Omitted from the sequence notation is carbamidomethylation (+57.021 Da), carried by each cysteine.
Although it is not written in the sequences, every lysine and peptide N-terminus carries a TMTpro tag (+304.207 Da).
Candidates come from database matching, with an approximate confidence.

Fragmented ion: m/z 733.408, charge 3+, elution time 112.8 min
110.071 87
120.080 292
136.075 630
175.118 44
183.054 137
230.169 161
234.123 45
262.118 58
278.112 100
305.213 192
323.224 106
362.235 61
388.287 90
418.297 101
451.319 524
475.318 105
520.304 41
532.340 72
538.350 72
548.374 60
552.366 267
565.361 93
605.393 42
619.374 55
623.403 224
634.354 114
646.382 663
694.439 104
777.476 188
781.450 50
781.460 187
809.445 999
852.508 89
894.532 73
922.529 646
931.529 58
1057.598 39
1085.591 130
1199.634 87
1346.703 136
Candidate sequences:
1) GLGNYLYNFASAATK, 99%
Modified residues: only the fixed ones
Chemical formula: C89[13C]14H158N20[15N]4O28
Species: Mus musculus
Observed mass: 2197.202 Da
Residues the ladder does not order: A10-S11
Assignments:
- 120.080: imm. F
- 136.075: imm. Y
- 234.123: internal NF-CO
- 262.118: internal NF
- 278.112: internal NY
- 305.213: intact tag
- 362.235: b1
- 451.319: y1
- 475.318: b2
- 532.340: b3
- 552.366: y2
- 605.393: y3-H2O
- 623.403: y3
- 646.382: b4
- 694.439: y4
- 781.450: a5
- 809.445: b5
- 852.508: y6
- 894.532: a6
- 922.529: b6
- 1057.598: a7
- 1085.591: b7
- 1199.634: b8
- 1346.703: b9

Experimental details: Derived from Mus musculus. The protease used was trypsin. Spectra were acquired on Orbitrap Fusion Lumos.